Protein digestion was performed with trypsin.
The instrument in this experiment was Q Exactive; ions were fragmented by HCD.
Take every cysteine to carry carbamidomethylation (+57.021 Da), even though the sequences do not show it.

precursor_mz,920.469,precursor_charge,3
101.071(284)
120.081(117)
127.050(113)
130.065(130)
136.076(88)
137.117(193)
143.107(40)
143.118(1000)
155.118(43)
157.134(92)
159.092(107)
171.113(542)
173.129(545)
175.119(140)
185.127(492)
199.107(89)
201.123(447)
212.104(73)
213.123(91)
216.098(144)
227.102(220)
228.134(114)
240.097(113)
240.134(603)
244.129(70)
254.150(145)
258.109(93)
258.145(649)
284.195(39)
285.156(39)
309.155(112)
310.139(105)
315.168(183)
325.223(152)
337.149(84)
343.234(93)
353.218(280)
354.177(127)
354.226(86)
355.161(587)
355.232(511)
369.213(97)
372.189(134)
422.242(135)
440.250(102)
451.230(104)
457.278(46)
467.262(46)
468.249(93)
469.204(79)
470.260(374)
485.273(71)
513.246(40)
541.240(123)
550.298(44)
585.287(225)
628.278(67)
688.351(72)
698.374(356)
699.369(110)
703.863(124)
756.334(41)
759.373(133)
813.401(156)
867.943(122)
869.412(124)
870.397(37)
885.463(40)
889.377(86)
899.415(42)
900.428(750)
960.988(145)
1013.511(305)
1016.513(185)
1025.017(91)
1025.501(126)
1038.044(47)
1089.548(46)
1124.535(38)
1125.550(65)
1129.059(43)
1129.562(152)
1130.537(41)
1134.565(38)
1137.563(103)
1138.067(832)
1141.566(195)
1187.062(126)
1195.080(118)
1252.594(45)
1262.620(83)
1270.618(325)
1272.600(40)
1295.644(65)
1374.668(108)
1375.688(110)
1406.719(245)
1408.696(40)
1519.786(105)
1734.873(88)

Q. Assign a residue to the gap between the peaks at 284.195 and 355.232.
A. The peaks are 71.037 apart, matching alanine (A) with residue mass 71.037.

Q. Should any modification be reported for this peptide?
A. Yes. Modification(s): a heavy SILAC label on K13 and a heavy SILAC label on R24.

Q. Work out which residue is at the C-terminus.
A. R (arginine).

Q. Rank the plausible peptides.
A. {"GISLNPEQWSQLK(+8)EQISDIDDAVR(+10)": "99%"}

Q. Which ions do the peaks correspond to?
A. 185.127 y1 +R(+10) | 284.195 y2 +V | 355.232 y3 +A | 470.260 y4 +D | 585.287 y5 +D | 698.374 y6 +I | 813.401 y7 +D | 900.428 y8 +S | 1013.511 y9 +I | 1141.566 y10 +Q | 1270.618 y11 +E | 1406.719 y12 +K(+8) | 703.863 y12 2+ | 1519.786 y13 +L | 1734.873 y15 +SQ | 867.943 y15 2+ | 960.988 y16 2+ +W | 1025.017 y17 2+ +Q | 1089.548 y18 2+ +E | 1138.067 y19 2+ +P | 1195.080 y20 2+ +N | 171.113 b2 +GI | 258.145 b3 +S | 485.273 b5 +LN | 1025.501 b9 | 1124.535 y10-NH3 | 1252.594 y11-H2O | 1016.513 y17-NH3 2+ | 1129.059 y19-H2O 2+ | 1129.562 y19-NH3 2+ | 240.134 b3-H2O | 353.218 b4-H2O | 467.262 b5-H2O | 468.249 b5-NH3 | 143.118 a2 | 457.278 a5 | 173.129 internal-IS-CO | 199.107 internal-PE-CO | 201.123 internal-IS | 212.104 internal-NP | 216.098 internal-SQ | 227.102 internal-PE | 228.134 internal-LN | 240.097 internal-EQ-H2O | 258.109 internal-EQ | 315.168 internal-SLN | 337.149 internal-PEQ-H2O | 355.161 internal-PEQ | 469.204 internal-NPEQ | 541.240 internal-PEQW | 756.334 internal-PEQWSQ | 101.071 Imm-Q | 159.092 Imm-W

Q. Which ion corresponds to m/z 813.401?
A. The peak at m/z 813.401 is assigned to y7, which represents the last 7 residues (DIDDAVR), charge 1+.

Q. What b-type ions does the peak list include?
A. b2, b3, b5 and b9.

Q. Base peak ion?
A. The peak at m/z 143.118 belongs to a2, i.e. the first 2 residues (GI), charge 1+, minus CO.